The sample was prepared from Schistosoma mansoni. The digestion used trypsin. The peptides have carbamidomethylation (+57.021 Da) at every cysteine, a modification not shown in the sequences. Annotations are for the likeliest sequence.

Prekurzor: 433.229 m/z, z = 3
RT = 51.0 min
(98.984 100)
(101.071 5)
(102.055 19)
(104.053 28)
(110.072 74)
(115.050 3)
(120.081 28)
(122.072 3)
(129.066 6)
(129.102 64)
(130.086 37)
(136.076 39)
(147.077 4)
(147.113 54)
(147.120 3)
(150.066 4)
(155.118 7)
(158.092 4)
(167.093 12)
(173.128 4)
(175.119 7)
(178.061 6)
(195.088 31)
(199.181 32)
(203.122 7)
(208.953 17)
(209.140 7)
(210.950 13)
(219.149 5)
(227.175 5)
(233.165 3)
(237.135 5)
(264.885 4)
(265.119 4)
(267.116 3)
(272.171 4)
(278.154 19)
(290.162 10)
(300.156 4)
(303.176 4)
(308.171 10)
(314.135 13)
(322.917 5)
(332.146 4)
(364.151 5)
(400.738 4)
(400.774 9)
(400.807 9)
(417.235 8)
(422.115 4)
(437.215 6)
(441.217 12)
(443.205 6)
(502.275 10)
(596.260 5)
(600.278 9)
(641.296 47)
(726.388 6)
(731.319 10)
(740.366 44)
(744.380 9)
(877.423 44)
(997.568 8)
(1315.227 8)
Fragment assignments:
147.113  y1
278.154  y2
441.217  y3
641.296  y5
740.366  y6
877.423  y7
227.175  b2
129.102  y1-H2O
130.086  y1-NH3
199.181  a2
167.093  internal-GH-CO
195.088  internal-GH
209.140  internal-HV-CO
237.135  internal-HV
300.156  internal-VAE
308.171  internal-LGH
332.146  internal-GHH
364.151  internal-AEY
437.215  internal-HVAE
102.055  imm E
104.053  imm M
110.072  imm H
136.076  imm Y
Candidates: {"ILGHHVAEYMK": "99%"}
Modifications: none
Molecular formula: C59H92N16O15S
Monoisotopic mass: 1296.6649 Da
Matched intensity: 61%
Cleavages seen: 7 of 10
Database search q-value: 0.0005
Protein's organism: Schistosoma mansoni
Measured neutral mass: 1296.665 Da
Order taken from the database: G3-H4, A7-E8